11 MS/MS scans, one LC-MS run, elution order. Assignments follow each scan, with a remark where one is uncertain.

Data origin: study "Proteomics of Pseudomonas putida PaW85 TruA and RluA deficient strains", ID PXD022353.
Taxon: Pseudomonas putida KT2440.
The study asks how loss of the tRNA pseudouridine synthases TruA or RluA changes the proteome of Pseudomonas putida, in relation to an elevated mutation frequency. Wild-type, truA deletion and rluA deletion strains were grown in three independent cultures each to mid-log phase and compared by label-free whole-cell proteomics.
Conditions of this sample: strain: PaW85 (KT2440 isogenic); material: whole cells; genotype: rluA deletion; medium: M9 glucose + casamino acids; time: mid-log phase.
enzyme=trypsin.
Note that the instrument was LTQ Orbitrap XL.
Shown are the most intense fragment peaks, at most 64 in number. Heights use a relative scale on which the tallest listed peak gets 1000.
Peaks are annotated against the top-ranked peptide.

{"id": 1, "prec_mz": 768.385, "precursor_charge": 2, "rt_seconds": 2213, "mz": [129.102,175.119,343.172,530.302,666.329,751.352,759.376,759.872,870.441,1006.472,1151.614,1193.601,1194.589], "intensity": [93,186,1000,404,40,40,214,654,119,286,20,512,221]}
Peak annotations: {"y1 +R": 175.119, "y4 +QIN": 530.302, "y7 +PQD": 870.441, "y10 +HSV": 1193.601, "b3 +RAD": 343.172, "b6 +HSV": 666.329, "b9 +PQD": 1006.472, "p-H2O²⁺": 759.376, "p-NH3²⁺": 759.872}
Sequence: RADHSVPQDQINR
ID confidence: 0.90
Alternative assignments: -
Organism: Pseudomonas putida
Precursor neutral mass: 1534.755 Da
Residues the ladder does not order: R1-D3, H4-V6, P7-D9, Q10-N12

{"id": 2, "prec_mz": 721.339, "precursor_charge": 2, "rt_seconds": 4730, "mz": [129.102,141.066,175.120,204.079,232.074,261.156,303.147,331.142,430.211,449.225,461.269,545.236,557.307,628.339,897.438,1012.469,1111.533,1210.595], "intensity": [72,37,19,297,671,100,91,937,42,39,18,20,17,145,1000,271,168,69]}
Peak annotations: {"y1 +R": 175.120, "y5": 557.307, "y6 +A": 628.339, "y9 +PGD": 897.438, "y9²⁺": 449.225, "y10 +D": 1012.469, "y11 +V": 1111.533, "y12 +V": 1210.595, "b2 +C(+57.02)A": 232.074, "b3 +V": 331.142, "b4 +V": 430.211, "b5 +D": 545.236, "a2": 204.079, "a3": 303.147}
Sequence: C(+57.02)AVVDPGDAGPVER
ID confidence: 0.99
Alternative assignments: -
Organism: Pseudomonas putida
Precursor neutral mass: 1440.663 Da
Residues the ladder does not order: C1-A2, P6-D8, G10-E13

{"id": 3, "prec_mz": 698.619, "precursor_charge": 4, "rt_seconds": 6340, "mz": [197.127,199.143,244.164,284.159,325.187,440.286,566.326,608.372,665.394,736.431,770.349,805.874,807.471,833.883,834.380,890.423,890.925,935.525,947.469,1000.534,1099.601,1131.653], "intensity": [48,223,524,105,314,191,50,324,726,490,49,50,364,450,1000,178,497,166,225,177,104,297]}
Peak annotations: {"y2 +PK": 244.164, "y4 +PV": 440.286, "y6 +PA": 608.372, "y7 +G": 665.394, "y8 +A": 736.431, "y9 +A": 807.471, "y10 +Q": 935.525, "y12 +PV": 1131.653, "y12²⁺": 566.326, "b10": 1000.534, "b11 +V": 1099.601, "b3-H2O": 284.159, "internal PV": 197.127, "internal PVQ": 325.187}
Sequence: STINTGKLNAVSSGGDSAPVQAAGPAPVPK
ID confidence: 0.90
Alternative assignments: -
Organism: Pseudomonas putida
Precursor neutral mass: 2790.447 Da
Residues the ladder does not order: S1-A10, S12-A18, P19-V20, P25-A26, P27-V28, P29-K30

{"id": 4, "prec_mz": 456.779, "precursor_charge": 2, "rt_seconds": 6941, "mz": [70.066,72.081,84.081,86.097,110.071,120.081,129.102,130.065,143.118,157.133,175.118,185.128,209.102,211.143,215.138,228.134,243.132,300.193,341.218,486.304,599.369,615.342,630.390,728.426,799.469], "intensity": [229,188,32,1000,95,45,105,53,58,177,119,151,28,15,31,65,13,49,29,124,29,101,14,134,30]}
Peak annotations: {"y1 +R": 175.118, "y4 +TLP": 486.304, "y5 +E": 615.342, "y6 +L": 728.426, "y7 +A": 799.469, "b2 +LA": 185.128, "a2": 157.133, "internal LP": 211.143, "internal TL": 215.138, "internal LE": 243.132, "imm(P)": 70.066, "imm(L/I)": 86.097}
Sequence: LALETLPR
ID confidence: 0.99
Alternative assignments: -
Organism: Pseudomonas putida
Precursor neutral mass: 911.543 Da
Residues the ladder does not order: T5-P7

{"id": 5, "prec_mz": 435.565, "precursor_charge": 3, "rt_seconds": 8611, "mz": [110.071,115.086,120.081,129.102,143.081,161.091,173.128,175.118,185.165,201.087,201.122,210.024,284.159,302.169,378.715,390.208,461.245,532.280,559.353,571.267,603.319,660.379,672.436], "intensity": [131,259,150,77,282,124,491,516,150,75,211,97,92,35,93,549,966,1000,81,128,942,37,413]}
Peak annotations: {"y1 +R": 175.118, "y3 +TN": 390.208, "y4 +A": 461.245, "y5 +A": 532.280, "y6 +A": 603.319, "b3 +TSL": 302.169, "b3-H2O": 284.159, "b6-H2O": 571.267, "a2": 161.091, "internal AA-CO": 115.086, "internal AA": 143.081, "internal SL-CO": 173.128, "internal AE": 201.087, "internal SL": 201.122}
Sequence: TSLAESIAAATNR
ID confidence: 0.99
Alternative assignments: -
Organism: Pseudomonas putida
Precursor neutral mass: 1303.673 Da
Residues the ladder does not order: T1-L3, A4-I7, T11-N12

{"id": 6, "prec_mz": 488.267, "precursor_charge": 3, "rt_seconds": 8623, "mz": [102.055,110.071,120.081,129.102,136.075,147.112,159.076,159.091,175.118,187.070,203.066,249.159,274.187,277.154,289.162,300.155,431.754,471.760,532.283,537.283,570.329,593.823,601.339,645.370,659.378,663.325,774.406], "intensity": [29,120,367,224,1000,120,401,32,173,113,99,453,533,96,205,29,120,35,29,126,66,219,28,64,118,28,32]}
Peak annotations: {"y1 +R": 175.118, "y2 +N": 289.162, "y4 +KD": 532.283, "y5 +I": 645.370, "y6 +E": 774.406, "y9²⁺ +ADL": 537.283, "y10²⁺ +L": 593.823, "b2 +LY": 277.154, "a2": 249.159, "internal AD-CO": 159.076, "internal AD": 187.070, "internal LAD": 300.155, "imm(E)": 102.055, "imm(Y)": 136.075}
Sequence: LYLADLEIKDNR
ID confidence: 0.99
Alternative assignments: -
Organism: Pseudomonas putida
Precursor neutral mass: 1461.779 Da
Residues the ladder does not order: L1-Y2, A4-L6, K9-D10

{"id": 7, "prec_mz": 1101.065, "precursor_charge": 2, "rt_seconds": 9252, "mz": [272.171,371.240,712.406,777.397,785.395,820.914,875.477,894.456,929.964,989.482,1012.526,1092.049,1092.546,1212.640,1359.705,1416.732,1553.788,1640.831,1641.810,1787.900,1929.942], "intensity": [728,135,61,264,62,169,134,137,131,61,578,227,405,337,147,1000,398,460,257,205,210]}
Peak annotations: {"y2 +PR": 272.171, "y3 +V": 371.240, "y6 +NQV": 712.406, "y7 +Y": 875.477, "y8 +H": 1012.526, "y10 +SI": 1212.640, "y11 +F": 1359.705, "y12 +G": 1416.732, "y13 +H": 1553.788, "y13²⁺": 777.397, "y14 +S": 1640.831, "y14²⁺": 820.914, "y15 +F": 1787.900, "y15²⁺": 894.456, "y16²⁺ +A": 929.964, "b8": 785.395, "b10 +GF": 989.482, "b18": 1929.942, "p-H2O²⁺": 1092.049, "p-NH3²⁺": 1092.546}
Sequence: GATLAFSHGFSIHYNQVVPR
ID confidence: 0.99
Alternative assignments: -
Organism: Pseudomonas putida
Precursor neutral mass: 2200.115 Da
Residues the ladder does not order: G1-L4, S11-I12, N15-V17, P19-R20

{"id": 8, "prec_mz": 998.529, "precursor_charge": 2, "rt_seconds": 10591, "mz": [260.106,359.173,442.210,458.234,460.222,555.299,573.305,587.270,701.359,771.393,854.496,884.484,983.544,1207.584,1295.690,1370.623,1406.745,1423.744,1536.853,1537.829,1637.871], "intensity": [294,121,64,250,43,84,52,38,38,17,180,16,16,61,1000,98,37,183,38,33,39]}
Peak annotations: {"y4": 458.234, "y5 +E": 587.270, "y7 +AL": 771.393, "y8 +L": 884.484, "y9 +V": 983.544, "y13": 1295.690, "y14 +Q": 1423.744, "y15 +L": 1536.853, "y16 +T": 1637.871, "b2 +MQ": 260.106, "b3 +V": 359.173, "b4 +T": 460.222, "b5 +L": 573.305, "b6 +Q": 701.359, "y14-NH3": 1406.745, "b4-H2O": 442.210, "b5-H2O": 555.299}
Sequence: MQVTLQPSGAVLALEPGER
ID confidence: 0.70
Alternative assignments: MQVTLQPSGAVLAIEPGER (0.30)
Leucine and isoleucine cannot be told apart here.
Precursor neutral mass: 1995.043 Da

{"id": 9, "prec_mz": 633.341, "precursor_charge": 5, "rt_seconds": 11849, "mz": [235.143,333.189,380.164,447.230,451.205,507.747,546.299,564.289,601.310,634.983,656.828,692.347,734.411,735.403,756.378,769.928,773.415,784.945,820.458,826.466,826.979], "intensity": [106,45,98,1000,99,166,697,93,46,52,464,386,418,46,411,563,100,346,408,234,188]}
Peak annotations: {"y3 +ASR": 333.189, "y4 +N": 447.230, "y5 +V": 546.299, "y13²⁺": 734.411, "y14²⁺ +A": 769.928, "y15²⁺ +L": 826.466, "b4": 380.164, "b8²⁺": 451.205, "b9²⁺ +L": 507.747, "b10²⁺ +L": 564.289, "b12²⁺ +GQ": 656.828, "b13²⁺ +A": 692.347, "b14²⁺ +Q": 756.378, "b22³⁺": 773.415}
Sequence: GGQHPTWHLLGQAQLAQLRPGAWLVNASR
ID confidence: 0.90
Alternative assignments: -
Organism: Pseudomonas putida
Precursor neutral mass: 3161.669 Da
Residues the ladder does not order: G1-H4, P5-H8, G11-Q12, Q17-A22, W23-L24, A27-R29

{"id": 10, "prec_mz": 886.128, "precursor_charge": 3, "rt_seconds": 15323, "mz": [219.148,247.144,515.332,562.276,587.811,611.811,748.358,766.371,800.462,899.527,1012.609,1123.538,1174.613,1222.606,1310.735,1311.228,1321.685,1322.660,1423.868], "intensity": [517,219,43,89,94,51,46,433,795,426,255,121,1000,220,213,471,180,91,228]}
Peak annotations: {"y10": 1174.613, "y10²⁺": 587.811, "y11 +F": 1321.685, "b7": 766.371, "b10 +PPY": 1123.538, "b10²⁺": 562.276, "b11 +V": 1222.606, "b11²⁺": 611.811, "b7-H2O": 748.358}
Sequence: LAEEHSVPPYVIFPDSTLLEMLR
ID confidence: 0.60
Alternative assignments: none of these (0.40)
Precursor neutral mass: 2655.362 Da

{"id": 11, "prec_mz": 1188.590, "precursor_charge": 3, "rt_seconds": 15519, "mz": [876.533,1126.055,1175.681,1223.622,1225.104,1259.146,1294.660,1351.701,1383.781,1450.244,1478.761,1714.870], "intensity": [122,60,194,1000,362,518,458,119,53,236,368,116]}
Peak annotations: {"y8": 876.533, "y11 +ALD": 1175.681, "y13 +HA": 1383.781, "y16 +DSE": 1714.870, "y23²⁺": 1223.622, "y24²⁺ +A": 1259.146, "y25²⁺ +A": 1294.660, "y28²⁺ +PTL": 1450.244, "y29²⁺ +G": 1478.761}
Sequence: VC(+57.02)SGGFGPTLAAPVAMGYIDSEHAALDTALFAVVR
ID confidence: 0.90
Alternative assignments: -
Organism: Pseudomonas putida
Precursor neutral mass: 3562.748 Da
Residues the ladder does not order: V1-F6, P8-L10, P13-I19, D20-E22, H23-A24, A25-D27, T28-R35